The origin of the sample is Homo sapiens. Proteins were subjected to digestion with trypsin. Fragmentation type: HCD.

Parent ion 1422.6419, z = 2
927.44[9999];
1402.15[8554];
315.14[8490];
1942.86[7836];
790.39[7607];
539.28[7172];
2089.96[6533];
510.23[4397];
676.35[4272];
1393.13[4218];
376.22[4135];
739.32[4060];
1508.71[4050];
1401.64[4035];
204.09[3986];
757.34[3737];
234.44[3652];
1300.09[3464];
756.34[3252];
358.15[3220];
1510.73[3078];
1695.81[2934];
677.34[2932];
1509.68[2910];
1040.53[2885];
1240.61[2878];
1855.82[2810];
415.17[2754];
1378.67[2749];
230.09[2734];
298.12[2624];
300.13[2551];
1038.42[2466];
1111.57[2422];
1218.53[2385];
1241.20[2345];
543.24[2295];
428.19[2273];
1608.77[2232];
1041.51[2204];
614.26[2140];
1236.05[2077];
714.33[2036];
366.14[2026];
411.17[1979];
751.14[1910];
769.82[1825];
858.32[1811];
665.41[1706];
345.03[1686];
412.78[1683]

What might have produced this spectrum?
(carb)-WQQGNVFSC(cam)SVMHEALHNHYTQK
Confidence: secure, 98%
Other possibilities: n/a

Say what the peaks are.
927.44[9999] y7;
1402.15[8554] unknown;
315.14[8490] unknown;
1942.86[7836] unknown;
790.39[7607] y6;
539.28[7172] y4;
2089.96[6533] unknown;
510.23[4397] unknown;
676.35[4272] y5;
1393.13[4218] unknown;
376.22[4135] y3;
739.32[4060] b6-17;
1508.71[4050] y12;
1401.64[4035] unknown;
204.09[3986] unknown;
757.34[3737] unknown;
234.44[3652] unknown;
1300.09[3464] unknown;
756.34[3252] b6;
358.15[3220] b2;
1510.73[3078] unknown;
1695.81[2934] unknown;
677.34[2932] unknown;
1509.68[2910] unknown;
1040.53[2885] y8;
1240.61[2878] y10;
1855.82[2810] unknown;
415.17[2754] internal NHY;
1378.67[2749] unknown;
230.09[2734] b1;
298.12[2624] unknown;
300.13[2551] internal QGN;
1038.42[2466] unknown;
1111.57[2422] y9;
1218.53[2385] unknown;
1241.20[2345] unknown;
543.24[2295] b4;
428.19[2273] internal QQGN;
1608.77[2232] unknown;
1041.51[2204] unknown;
614.26[2140] unknown;
1236.05[2077] unknown;
714.33[2036] unknown;
366.14[2026] unknown;
411.17[1979] unknown;
751.14[1910] unknown;
769.82[1825] unknown;
858.32[1811] unknown;
665.41[1706] unknown;
345.03[1686] unknown;
412.78[1683] unknown